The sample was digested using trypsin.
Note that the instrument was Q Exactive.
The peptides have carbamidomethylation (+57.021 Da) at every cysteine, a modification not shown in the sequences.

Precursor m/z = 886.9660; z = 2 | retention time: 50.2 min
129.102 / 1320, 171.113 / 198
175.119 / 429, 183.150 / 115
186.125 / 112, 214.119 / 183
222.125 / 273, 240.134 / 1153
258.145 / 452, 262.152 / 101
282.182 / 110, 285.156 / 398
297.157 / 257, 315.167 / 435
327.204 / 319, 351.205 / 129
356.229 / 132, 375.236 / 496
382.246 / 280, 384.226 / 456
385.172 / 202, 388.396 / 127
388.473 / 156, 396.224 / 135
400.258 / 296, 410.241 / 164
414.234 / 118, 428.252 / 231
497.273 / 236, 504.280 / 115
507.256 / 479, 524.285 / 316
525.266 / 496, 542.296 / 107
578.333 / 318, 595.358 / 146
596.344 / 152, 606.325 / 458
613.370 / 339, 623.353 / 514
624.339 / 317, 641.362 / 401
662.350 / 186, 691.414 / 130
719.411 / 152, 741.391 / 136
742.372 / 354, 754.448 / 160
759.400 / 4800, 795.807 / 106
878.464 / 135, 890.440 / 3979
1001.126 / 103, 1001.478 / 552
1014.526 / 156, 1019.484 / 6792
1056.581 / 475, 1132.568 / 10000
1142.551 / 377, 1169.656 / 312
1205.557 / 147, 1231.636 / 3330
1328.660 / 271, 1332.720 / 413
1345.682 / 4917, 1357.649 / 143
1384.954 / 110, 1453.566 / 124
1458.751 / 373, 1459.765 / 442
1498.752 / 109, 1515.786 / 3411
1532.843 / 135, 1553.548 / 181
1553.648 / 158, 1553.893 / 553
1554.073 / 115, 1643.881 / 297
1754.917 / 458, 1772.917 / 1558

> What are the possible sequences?
EKGLNVIEMPSAELSR
Confidence: 99%

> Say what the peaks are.
1132.568 -> y10, 1019.484 -> y9, 1345.682 -> y12, 759.400 -> y7, 890.440 -> y8, 1515.786 -> y14, 1231.636 -> y11, 1772.917 -> parent, 240.134 -> b2-H2O, 1001.478 -> y9-H2O, 623.353 -> b6-H2O, 375.236 -> y3, 525.266 -> b5-NH3, 384.226 -> internal GLNV, 258.145 -> b2, 315.167 -> b3, 175.119 -> y1, 641.362 -> b6, 285.156 -> internal GLN, 742.372 -> y7-NH3, 613.370 -> a6, 327.204 -> internal LNV, 624.339 -> b6-NH3, 524.285 -> b5-H2O, 1643.881 -> y15, 400.258 -> a4, 1328.660 -> y12-NH3, 297.157 -> b3-H2O, 428.252 -> b4, 385.172 -> internal PSAE, 171.113 -> internal GL, 662.350 -> y6, 214.119 -> internal NV, 410.241 -> b4-H2O, 754.448 -> b7, 1014.526 -> b9, 741.391 -> y7-H2O, 504.280 -> y4, 186.125 -> internal KG, 1498.752 -> y14-NH3, 542.296 -> b5, 262.152 -> y2

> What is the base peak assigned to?
That's y10 at m/z 1132.568, in other words the last 10 residues (IEMPSAELSR), charge 1+.

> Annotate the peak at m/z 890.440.
That peak, m/z 890.440, is y8: the last 8 residues (MPSAELSR), charge 1+.

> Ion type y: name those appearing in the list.
y1, y2, y3, y4, y6, y7, y8, y9, y10, y11, y12, y14 and y15.

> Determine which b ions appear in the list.
b2, b3, b4, b5, b6, b7 and b9.